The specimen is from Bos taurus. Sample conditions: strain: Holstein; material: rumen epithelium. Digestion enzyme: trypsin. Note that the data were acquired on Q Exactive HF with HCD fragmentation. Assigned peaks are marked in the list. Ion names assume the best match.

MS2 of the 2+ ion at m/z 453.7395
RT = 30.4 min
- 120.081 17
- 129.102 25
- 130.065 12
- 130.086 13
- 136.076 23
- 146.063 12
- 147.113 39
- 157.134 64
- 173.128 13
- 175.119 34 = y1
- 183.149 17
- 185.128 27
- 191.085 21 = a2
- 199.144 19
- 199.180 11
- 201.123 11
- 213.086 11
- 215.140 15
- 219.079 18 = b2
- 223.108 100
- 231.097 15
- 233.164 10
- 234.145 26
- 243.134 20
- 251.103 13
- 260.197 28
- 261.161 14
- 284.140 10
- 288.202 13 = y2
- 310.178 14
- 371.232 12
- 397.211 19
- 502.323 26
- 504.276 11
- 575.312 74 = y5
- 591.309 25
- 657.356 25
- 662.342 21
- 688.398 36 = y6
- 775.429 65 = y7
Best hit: MSISEALR - 99%
Modifications: none | Error: +0.4 ppm | Intensity explained: 27% | Species: Bos taurus